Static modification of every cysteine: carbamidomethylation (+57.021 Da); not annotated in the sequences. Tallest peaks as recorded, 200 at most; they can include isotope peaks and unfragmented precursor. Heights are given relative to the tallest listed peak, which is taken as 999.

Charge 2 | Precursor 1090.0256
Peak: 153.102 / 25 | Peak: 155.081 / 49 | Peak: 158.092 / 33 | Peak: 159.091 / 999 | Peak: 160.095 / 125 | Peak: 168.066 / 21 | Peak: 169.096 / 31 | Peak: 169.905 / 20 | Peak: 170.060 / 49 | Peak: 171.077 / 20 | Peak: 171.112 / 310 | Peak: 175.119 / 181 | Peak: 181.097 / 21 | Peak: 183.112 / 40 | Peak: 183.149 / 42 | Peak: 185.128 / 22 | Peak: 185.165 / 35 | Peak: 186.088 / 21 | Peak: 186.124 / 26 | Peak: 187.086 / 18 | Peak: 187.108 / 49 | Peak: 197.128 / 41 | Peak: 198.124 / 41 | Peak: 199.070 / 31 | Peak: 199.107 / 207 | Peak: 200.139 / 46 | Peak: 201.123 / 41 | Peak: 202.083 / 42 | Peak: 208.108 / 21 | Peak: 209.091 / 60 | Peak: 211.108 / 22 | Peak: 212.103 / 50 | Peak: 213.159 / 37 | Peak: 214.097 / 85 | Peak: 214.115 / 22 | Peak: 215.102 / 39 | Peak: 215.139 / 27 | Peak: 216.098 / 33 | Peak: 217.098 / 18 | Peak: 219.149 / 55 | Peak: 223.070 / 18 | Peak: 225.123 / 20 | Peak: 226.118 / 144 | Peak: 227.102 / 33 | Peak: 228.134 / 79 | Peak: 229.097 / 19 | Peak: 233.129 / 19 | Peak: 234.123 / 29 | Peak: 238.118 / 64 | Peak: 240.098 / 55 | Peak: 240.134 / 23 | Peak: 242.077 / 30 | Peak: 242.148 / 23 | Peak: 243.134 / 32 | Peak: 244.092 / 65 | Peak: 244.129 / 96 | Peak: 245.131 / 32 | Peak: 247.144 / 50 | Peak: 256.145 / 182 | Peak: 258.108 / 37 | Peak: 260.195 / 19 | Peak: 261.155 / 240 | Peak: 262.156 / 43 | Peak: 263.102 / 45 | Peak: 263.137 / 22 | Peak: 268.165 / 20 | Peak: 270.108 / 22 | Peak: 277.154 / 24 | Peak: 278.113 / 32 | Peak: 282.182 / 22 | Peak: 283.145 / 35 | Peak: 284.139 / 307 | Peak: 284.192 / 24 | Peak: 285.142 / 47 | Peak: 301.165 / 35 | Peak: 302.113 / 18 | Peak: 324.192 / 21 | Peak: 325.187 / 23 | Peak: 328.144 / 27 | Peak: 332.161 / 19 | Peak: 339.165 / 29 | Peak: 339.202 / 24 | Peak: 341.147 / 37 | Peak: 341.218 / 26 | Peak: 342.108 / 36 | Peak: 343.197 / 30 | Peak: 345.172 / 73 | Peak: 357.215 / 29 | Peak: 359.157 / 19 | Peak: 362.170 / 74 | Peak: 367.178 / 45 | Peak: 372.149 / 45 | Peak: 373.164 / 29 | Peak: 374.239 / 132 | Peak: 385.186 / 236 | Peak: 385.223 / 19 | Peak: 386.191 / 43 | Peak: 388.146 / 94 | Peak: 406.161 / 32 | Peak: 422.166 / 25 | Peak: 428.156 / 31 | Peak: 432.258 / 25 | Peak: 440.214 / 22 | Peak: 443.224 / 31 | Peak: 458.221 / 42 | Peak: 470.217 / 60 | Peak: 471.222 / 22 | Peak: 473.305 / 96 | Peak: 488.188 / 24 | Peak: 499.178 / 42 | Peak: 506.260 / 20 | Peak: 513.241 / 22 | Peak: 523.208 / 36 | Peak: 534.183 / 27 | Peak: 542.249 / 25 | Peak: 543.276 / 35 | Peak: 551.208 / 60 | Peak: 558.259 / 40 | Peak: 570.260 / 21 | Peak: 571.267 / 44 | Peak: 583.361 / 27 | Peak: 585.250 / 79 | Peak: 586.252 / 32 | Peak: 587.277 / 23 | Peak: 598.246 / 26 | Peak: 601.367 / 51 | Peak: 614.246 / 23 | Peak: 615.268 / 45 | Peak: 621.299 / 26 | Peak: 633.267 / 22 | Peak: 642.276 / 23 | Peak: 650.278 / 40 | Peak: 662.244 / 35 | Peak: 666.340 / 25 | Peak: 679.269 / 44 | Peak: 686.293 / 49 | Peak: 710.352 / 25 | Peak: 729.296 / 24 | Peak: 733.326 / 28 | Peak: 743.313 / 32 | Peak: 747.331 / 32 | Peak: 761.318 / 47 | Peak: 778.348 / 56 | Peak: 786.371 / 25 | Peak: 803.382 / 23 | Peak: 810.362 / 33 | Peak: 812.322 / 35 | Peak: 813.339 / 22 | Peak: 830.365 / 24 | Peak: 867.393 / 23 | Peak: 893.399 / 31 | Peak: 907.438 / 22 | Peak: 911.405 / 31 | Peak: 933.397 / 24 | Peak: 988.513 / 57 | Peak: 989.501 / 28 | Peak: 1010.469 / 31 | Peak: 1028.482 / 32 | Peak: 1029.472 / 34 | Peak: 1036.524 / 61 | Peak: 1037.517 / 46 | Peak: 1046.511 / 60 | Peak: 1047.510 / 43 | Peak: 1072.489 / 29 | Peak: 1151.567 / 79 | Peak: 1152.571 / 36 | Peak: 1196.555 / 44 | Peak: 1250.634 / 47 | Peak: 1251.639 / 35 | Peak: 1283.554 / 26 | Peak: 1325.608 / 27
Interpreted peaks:
159.09 → immonium W
160.10 → immonium W M+1
169.10 → internal SV-H2O
171.11 → a2
181.10 → b2-H2O
185.17 → internal VL-CO
187.11 → internal SV
199.11 → b2
200.14 → internal QV-CO
202.08 → internal SN
213.16 → internal VL
216.10 → internal NE-CO
228.13 → internal QV
240.10 → internal EQ-H2O
244.09 → internal NE
244.13 → y2-NH3
245.13 → y2-NH3 M+1
256.15 → internal PW-CO
258.11 → internal EQ
261.16 → y2
262.16 → y2 M+1
263.14 → internal VY
284.14 → internal PW
285.14 → internal PW M+1
302.11 → internal WD
341.22 → internal QVL
343.20 → internal GSVV
345.17 → internal WW-CO
357.22 → y3-NH3
359.16 → internal DGSV
367.18 → b3-H2O
372.15 → internal NEQ
373.16 → internal WW
374.24 → y3
385.19 → b3
386.19 → b3 M+1
388.15 → internal GSNE
422.17 → internal YGSN
470.22 → internal PWW
471.22 → internal NEQV
473.31 → y4
488.19 → internal WWD
571.27 → b4
601.37 → y5
686.29 → b5
710.35 → y13-NH3++
729.30 → internal PWWDGS
743.31 → b6
911.41 → b8-H2O
988.51 → y9
1010.47 → b9-H2O
1028.48 → b9
1151.57 → y10
1152.57 → y10 M+1
1250.63 → y11
1251.64 → y11 M+1
Proposed peptides:
* TPWWDGSVVYGSNEQVLNK | 99%
Molecular formula: C99H143N25O31 | Theoretical neutral mass: 2178.0382 Da | Mass error: -0.7 ppm | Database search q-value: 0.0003 | Measured neutral mass: 2178.037 Da | Stretches of unproven order: T1-P2, S7-V8, G11-E14, N18-K19

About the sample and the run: Protein cleavage by trypsin. How were the ions fragmented? By HCD.